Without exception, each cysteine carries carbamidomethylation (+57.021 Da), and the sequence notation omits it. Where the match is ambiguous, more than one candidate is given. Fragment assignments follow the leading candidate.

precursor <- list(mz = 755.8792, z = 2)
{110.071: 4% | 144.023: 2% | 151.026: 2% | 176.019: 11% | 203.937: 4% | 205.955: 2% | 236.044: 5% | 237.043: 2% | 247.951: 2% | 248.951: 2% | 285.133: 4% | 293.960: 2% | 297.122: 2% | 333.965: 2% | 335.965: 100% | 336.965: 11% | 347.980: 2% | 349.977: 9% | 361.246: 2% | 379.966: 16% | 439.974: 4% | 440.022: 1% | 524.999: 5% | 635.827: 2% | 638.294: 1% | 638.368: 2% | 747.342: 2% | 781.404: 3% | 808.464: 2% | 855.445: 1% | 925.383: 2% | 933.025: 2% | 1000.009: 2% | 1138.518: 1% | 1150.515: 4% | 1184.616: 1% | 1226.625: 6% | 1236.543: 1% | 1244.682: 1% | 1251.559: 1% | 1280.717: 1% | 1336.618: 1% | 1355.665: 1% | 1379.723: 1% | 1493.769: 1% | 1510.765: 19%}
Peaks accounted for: 361.246 y3; 855.445 y7; 1226.625 y10; 285.133 b2; 1150.515 b9; 1251.559 b10; 1355.665 y11-H2O; 638.294 b5-H2O; 110.071 imm. H
Leading candidate: HFEELHEIDTLK
Reliability: 0.90
Mods: none; Elemental formula: C68H103N17O22; Calculated monoisotopic mass: 1509.7464 Da; Precursor mass error: -1.7 ppm; Explained intensity: 9%; Bonds covered: 4 of 11; Measured neutral mass: 1509.744 Da; Order not fixed by the main ion series: H1-F2, E3-L5, H6-D9, L11-K12

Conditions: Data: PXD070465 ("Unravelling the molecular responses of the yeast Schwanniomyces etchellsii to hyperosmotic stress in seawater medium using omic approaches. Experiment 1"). Experimental condition: organism: Schwanniomyces etchellsii; strain: CECT 11406; material: yeast cells. The digestion used trypsin. Which instrument? TripleTOF 6600+.